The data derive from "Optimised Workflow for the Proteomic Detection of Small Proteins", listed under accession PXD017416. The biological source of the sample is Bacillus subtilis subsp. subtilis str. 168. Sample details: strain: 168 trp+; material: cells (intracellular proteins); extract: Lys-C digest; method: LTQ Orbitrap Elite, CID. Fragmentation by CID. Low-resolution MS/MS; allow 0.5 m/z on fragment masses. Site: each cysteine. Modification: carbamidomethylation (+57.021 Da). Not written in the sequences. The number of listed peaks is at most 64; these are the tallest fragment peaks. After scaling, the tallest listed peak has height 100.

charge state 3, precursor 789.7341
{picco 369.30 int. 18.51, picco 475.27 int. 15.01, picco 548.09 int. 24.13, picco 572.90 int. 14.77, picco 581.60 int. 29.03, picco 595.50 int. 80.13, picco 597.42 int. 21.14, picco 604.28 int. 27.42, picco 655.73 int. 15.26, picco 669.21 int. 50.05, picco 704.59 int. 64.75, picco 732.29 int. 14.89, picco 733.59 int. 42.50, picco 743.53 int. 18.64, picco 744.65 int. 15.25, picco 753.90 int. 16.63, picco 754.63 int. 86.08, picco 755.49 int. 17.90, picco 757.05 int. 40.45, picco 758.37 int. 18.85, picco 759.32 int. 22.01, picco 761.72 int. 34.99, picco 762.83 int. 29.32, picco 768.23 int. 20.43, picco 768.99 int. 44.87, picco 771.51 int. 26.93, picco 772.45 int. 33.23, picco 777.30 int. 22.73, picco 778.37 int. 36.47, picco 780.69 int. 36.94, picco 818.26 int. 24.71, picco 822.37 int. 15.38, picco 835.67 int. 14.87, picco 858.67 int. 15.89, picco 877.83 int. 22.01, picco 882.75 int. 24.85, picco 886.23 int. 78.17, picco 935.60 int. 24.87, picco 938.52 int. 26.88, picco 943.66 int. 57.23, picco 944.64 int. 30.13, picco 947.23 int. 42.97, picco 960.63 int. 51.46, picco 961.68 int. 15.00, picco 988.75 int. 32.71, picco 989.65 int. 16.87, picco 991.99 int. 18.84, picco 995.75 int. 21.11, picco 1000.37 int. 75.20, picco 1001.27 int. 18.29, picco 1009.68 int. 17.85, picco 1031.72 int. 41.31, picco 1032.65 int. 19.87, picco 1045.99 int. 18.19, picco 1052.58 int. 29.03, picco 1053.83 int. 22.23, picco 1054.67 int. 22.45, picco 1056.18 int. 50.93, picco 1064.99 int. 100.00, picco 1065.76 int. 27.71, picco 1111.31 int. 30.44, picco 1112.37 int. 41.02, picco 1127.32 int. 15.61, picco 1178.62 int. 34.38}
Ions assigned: {"369.30": "b(3)+", "475.27": "y(4)+", "595.50": "b(10)++", "597.42": "b(5)+", "604.28": "y(5)+", "669.21": "b(11)++", "704.59": "b(12)++", "733.59": "y(6)+", "743.53": "y(13)++", "761.72": "b(13)++", "818.26": "b(14)++", "882.75": "b(15)++ or b(7)+", "886.23": "y(15)++", "943.66": "y(16)++", "947.23": "b(16)++", "960.63": "y(8)+", "961.68": "y(8)+ 13C", "995.75": "b(8)+", "1000.37": "y(17)++", "1031.72": "y(9)+", "1032.65": "y(9)+ 13C", "1052.58": "b(9)+", "1064.99": "y(18)++", "1111.31": "b(19)++", "1178.62": "y(10)+"}
What it could be:
1. (+26)-VNELDERIGHFANIEETLNK	good
Mods: an acetaldehyde adduct on the N-terminus
Mass error: -2.6 ppm
Bond coverage: 15 of 19
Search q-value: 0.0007
Protein's organism: Bacillus subtilis
Precursor neutral mass: 2366.180 Da